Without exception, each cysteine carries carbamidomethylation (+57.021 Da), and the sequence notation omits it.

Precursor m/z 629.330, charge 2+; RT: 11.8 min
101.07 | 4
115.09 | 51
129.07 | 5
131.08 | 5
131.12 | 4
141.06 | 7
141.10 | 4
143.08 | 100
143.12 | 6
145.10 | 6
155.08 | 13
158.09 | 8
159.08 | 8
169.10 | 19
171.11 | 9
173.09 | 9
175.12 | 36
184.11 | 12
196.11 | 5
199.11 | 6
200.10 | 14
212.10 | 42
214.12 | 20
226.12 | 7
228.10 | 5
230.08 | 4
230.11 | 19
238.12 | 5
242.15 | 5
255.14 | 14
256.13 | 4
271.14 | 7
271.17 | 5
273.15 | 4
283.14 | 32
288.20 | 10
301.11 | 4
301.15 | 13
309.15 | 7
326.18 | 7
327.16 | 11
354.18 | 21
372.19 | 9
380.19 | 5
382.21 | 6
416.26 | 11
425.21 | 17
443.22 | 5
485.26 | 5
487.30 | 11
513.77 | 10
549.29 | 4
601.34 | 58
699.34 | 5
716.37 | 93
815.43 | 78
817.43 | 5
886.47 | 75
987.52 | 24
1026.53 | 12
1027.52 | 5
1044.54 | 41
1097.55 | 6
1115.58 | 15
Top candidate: AAAGTAVDNAQLR [high, 99%]
Elemental formula: C51H88N18O19 | Calculated mass: 1256.6473 Da | Bond coverage: 11 of 12 | Measured neutral mass: 1256.645 Da | Residues the ladder does not order: none
Explained peaks: 143.08 -> b2, 716.37 -> y6, 815.43 -> y7, 886.47 -> y8, 601.34 -> y5, 115.09 -> a2, 212.10 -> AGT-H2O internal, 1044.54 -> y10, 175.12 -> y1, 987.52 -> y9, 354.18 -> b5-H2O, 214.12 -> b3, 230.11 -> AGT internal, 425.21 -> b6-H2O, 1115.58 -> y11, 200.10 -> AQ internal, 301.15 -> AAGT internal, 155.08 -> TA-H2O internal, 1026.53 -> y10-H2O, 487.30 -> y4, 416.26 -> y3, 513.77 -> y10-H2O++, 288.20 -> y2, 171.11 -> AV internal, 173.09 -> TA internal, 372.19 -> b5, 159.08 -> GT internal, 158.09 -> y1-NH3, 271.14 -> b4, 141.06 -> GT-H2O internal, 145.10 -> TA-CO internal, 143.12 -> AV-CO internal, 485.26 -> y9-H2O++, 129.07 -> AG internal, 242.15 -> QL internal, 443.22 -> b6, 699.34 -> y6-NH3, 131.08 -> GT-CO internal, 1027.52 -> y10-NH3, 271.17 -> y2-NH3, 196.11 -> b3-H2O, 549.29 -> y11-H2O++, 301.11 -> DNA internal, 101.07 -> immonium Q, 230.08 -> DN internal

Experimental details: Proteolysis: trypsin. The instrument was Q Exactive HF, and the fragmentation method was HCD.